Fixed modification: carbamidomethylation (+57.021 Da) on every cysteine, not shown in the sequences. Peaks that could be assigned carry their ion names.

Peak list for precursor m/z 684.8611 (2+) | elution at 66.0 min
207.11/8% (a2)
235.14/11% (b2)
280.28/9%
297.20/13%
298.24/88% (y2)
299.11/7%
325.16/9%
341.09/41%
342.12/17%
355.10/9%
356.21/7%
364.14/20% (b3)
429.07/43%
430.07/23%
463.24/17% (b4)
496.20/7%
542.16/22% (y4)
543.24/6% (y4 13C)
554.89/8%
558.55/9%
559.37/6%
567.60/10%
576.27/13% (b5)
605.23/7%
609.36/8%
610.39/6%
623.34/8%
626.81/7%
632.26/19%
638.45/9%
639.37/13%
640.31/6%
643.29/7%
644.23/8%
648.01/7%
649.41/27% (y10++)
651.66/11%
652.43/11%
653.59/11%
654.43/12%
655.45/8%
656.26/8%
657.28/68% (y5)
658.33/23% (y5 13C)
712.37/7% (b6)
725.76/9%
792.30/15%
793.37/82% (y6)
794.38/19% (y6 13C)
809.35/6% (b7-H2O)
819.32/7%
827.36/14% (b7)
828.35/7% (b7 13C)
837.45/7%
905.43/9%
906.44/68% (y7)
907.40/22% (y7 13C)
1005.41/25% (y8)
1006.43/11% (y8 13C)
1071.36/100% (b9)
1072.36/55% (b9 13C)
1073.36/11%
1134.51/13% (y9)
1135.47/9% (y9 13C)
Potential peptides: {"AYEVLK[+8.0142]DEDLR[+10.0083]": "99%"}
Formula: C47[13C]12H95N9[15N]6O21 | Calculated mass: 1367.7052 Da | Bond coverage: 8 of 10 | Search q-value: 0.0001 | From protein: DnaJ homolog subfamily C member 10 (DNAJC10, Q8IXB1) | Protein positions: 83-93 | Taxon: Homo sapiens | Measured neutral mass: 1367.708 Da

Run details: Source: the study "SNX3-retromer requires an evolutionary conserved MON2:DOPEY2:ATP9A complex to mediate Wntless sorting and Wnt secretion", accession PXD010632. Biological source: Homo sapiens. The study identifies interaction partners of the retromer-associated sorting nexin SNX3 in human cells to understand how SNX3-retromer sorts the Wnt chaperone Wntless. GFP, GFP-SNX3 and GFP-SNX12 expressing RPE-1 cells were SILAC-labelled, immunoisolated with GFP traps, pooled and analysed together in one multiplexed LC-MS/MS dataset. Sample details: strain: RPE-1; material: cell lysate; extract: GFP nanotrap immunoprecipitation; silac channels: GFP (light), GFP-SNX3 (medium), GFP-SNX12 (heavy). The proteins were cleaved with trypsin. Which instrument and fragmentation? LTQ Orbitrap Velos and CID. The fragment scans are low resolution (about ±0.5 m/z).